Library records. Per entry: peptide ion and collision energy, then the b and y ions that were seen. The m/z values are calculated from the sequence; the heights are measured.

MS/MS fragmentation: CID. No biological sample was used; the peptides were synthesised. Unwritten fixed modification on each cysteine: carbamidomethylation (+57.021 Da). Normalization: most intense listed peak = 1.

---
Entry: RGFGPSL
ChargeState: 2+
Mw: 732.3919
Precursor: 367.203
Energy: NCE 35
mz_values: [132.102,214.130,219.134,258.140,301.656,316.187,361.198,373.208,418.220,515.273,520.277,602.305]
intensity_values: [0.270,0.020,0.060,0.070,0.140,0.090,0.610,0.040,0.210,0.060,0.040,1.000]
assignment: ["y1","b2","y2","b5 2+","b6 2+","y3","b3","y4","b4","b5","y5","b6"]

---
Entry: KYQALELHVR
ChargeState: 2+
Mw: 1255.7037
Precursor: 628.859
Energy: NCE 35
mz_values: [274.187,292.166,367.198,383.732,411.246,419.251,420.224,483.280,491.261,492.269,524.330,541.803,564.812,604.345,653.373,733.388,766.457,837.494,846.472,965.553,983.531,1082.599,1128.616]
intensity_values: [0.130,0.220,0.020,0.030,0.260,0.030,0.060,0.060,0.090,0.060,0.510,0.030,0.910,0.160,0.550,0.160,0.590,1.000,0.120,0.830,0.100,0.170,0.600]
assignment: ["y2","b2","b6 2+","y6 2+","y3","y7 2+","b3","y8 2+","b4","b8 2+","y4","b9 2+","y9 2+","b5","y5","b6","y6","y7","b7","y8","b8","b9","y9"]

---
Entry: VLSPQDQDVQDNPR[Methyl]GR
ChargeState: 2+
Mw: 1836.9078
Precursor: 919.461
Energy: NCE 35
mz_values: [478.257,499.310,525.303,535.771,599.800,613.353,640.330,657.313,728.380,768.389,769.869,813.385,856.438,883.416,955.507,982.484,1070.534,1110.543,1198.592,1225.570,1313.619,1339.612,1606.782,1663.803]
intensity_values: [0.190,0.090,0.030,0.030,0.550,1.000,0.050,0.070,0.050,0.030,0.190,0.130,0.070,0.210,0.540,0.060,0.050,0.050,0.150,0.460,0.010,0.030,0.060,0.020]
assignment: ["y8 2+","y4","b5","y9 2+","y10 2+","y5","b6","y11 2+","y6","b7","y13 2+","y14 2+","y7","b8","y8","b9","y9","b10","y10","b11","y11","b12","b14","b15"]

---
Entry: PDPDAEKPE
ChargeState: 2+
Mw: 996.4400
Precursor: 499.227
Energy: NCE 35
mz_values: [148.060,213.087,245.113,310.140,393.187,425.167,450.701,573.288,625.246,688.315,785.368,850.394,900.395]
intensity_values: [0.020,0.350,0.020,0.060,0.850,0.080,0.850,0.010,0.030,0.140,1.000,0.030,0.200]
assignment: ["y1","b2","y2","b3","y7 2+","b4","y8 2+","y5","b6","y6","y7","b8","y8"]

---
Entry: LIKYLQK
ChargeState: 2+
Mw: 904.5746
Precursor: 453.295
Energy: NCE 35
mz_values: [147.113,227.175,275.171,340.211,355.270,388.255,396.753,518.334,551.319,631.418,679.414,759.476,792.498]
intensity_values: [0.040,0.130,0.030,0.300,0.010,0.060,0.190,0.040,0.330,0.050,1.000,0.120,0.060]
assignment: ["y1","b2","y2","y5 2+","b3","y3","y6 2+","b4","y4","b5","y5","b6","y6"]

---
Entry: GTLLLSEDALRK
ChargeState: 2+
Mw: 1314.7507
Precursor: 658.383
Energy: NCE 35
mz_values: [272.160,303.214,385.245,409.722,416.298,466.264,487.335,498.329,522.806,579.348,585.361,602.362,629.872,714.403,731.405,818.437,829.430,900.467,931.521,1013.551,1044.605,1157.689,1169.652]
intensity_values: [0.070,0.040,0.120,0.030,0.040,0.090,0.250,0.060,0.190,0.220,0.070,0.190,0.110,0.030,0.220,1.000,0.050,0.020,0.640,0.010,0.120,0.010,0.090]
assignment: ["b3","y2","b4","y7 2+","y3","y8 2+","y4","b5","y9 2+","y10 2+","b6","y5","y11 2+","b7","y6","y7","b8","b9","y8","b10","y9","y10","b11"]

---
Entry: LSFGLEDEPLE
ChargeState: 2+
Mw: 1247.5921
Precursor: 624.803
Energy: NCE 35
mz_values: [261.145,348.192,358.197,405.213,487.240,518.297,602.267,647.340,731.309,762.367,844.393,891.409,901.415,988.462,1048.483,1101.546]
intensity_values: [0.070,0.020,0.430,0.050,0.390,0.840,0.790,0.270,1.000,0.440,0.040,0.710,0.050,0.080,0.020,0.550]
assignment: ["y2","b3","y3","b4","y4","b5","y5","b6","y6","b7","y7","b8","y8","b9","y9","b10"]

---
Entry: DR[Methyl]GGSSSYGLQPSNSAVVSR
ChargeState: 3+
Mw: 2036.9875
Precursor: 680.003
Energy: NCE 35
mz_values: [244.117,262.151,286.151,361.219,441.191,458.746,460.288,487.226,497.733,522.775,531.325,561.762,574.258,579.317,607.828,610.289,618.357,653.805,661.290,710.826,732.400,732.876,754.342,789.861,819.432,819.908,824.353,839.395,881.375,888.929,916.485,932.445,994.459,1044.543,1122.517]
intensity_values: [0.010,0.040,0.010,0.100,0.030,0.590,0.050,0.010,0.350,0.100,0.030,0.770,0.020,0.020,0.040,0.040,0.040,0.050,0.050,0.020,0.040,0.030,0.030,0.040,0.030,0.010,0.090,0.150,0.110,0.170,1.000,0.020,0.090,0.090,0.270]
assignment: ["b5 2+","y2","b2","y3","b9 2+","y9 2+","y4","b5","b10 2+","y10 2+","y5","b11 2+","b6","y11 2+","y12 2+","b12 2+","y6","b13 2+","b7","b14 2+","y7","y14 2+","b15 2+","b16 2+","y8","y16 2+","b8","b17 2+","b9","b18 2+","y9","b19 2+","b10","y10","b11"]

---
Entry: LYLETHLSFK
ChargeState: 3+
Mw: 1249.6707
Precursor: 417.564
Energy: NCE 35
mz_values: [277.155,366.706,431.227,479.256,487.769,519.281,569.301,732.404]
intensity_values: [0.100,0.040,0.020,0.040,1.000,0.020,0.230,0.010]
assignment: ["b2","y6 2+","y7 2+","b8 2+","y8 2+","b4","y9 2+","y6"]

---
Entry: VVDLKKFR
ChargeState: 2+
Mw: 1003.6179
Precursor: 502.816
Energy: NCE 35
mz_values: [175.119,199.144,289.692,314.171,322.187,342.226,346.234,403.748,415.760,427.255,450.282,453.282,555.350,578.377,683.445,691.461,806.488,830.513,905.557]
intensity_values: [0.219,0.188,0.031,0.578,0.219,0.031,0.500,0.984,0.031,0.172,0.719,0.688,0.062,0.547,0.062,0.375,1.000,0.094,0.047]
assignment: ["y1","b2","y4 2+","b3","y2","b6 2+","y5 2+","y6 2+","b7 2+","b4","y3","y7 2+","b5","y4","b6","y5","y6","b7","y7"]

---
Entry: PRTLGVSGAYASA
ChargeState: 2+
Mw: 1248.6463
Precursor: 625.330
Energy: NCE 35
mz_values: [177.087,248.124,254.161,312.695,355.209,356.211,384.722,411.187,420.240,468.293,482.225,501.772,525.314,537.291,539.246,576.804,580.807,711.415,725.346,768.436,782.368,839.473,895.452,996.500,1002.537,1073.574]
intensity_values: [0.020,0.070,0.050,0.010,0.030,0.020,0.020,0.140,0.130,0.150,0.030,0.480,0.170,0.720,0.110,0.070,1.000,0.210,0.040,0.130,0.170,0.770,0.020,0.040,0.600,0.530]
assignment: ["y2","y3","b2","b6 2+","b3","b7 2+","b8 2+","y4","b9 2+","b4","y5","b10 2+","b5","b11 2+","y6","y12 2+","b12 2+","b7","y8","b8","y9","b9","y10","y11","b10","b11"]

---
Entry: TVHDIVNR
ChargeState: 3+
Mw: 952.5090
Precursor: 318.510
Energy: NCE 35
mz_values: [175.119,194.619,201.123,227.108,251.161,283.650,289.162,333.184,338.182,377.204,388.230,390.206,426.738,453.209,501.314,566.293]
intensity_values: [0.306,0.139,0.222,0.167,0.139,0.250,1.000,0.222,0.167,0.611,0.667,0.083,0.417,0.333,0.083,0.194]
assignment: ["y1","y3 2+","b2","b4 2+","y4 2+","b5 2+","y2","b6 2+","b3","y6 2+","y3","b7 2+","y7 2+","b4","y4","b5"]